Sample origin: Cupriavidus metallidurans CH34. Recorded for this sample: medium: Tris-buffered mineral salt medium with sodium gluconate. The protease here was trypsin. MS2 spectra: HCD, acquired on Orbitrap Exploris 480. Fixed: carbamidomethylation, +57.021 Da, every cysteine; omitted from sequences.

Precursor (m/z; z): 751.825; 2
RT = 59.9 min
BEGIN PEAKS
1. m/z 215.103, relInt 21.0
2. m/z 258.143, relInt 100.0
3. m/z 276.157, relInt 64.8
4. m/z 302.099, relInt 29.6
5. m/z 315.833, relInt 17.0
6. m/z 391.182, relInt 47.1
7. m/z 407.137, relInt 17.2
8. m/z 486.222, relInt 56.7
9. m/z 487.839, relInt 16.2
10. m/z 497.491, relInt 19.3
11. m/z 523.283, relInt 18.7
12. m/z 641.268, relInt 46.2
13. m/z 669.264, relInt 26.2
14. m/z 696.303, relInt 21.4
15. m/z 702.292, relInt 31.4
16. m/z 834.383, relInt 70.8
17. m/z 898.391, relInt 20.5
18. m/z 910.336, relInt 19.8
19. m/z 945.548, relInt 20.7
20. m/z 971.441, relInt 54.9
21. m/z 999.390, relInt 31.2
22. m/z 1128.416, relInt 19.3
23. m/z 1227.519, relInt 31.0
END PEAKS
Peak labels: 215.103 (b2+); 258.143 (y2-H2O+); 276.157 (y2+); 302.099 (int. DGE); 391.182 (y3+); 486.222 (y9++); 641.268 (a6+); 669.264 (b6+); 702.292 (y13++); 834.383 (y8+); 910.336 (b9-H2O+); 971.441 (y9+); 999.390 (b10+)
Ranking:
1. VDGEMHGDSALDEK	99%
Modified residues: none | Elemental formula: C60H95N17O26S | Theoretical neutral mass: 1501.6355 Da | Intensity explained: 75% | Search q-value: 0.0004 | Species: Cupriavidus metallidurans | Order not shown by the fragments: G3-M5, G7-A10, E13-K14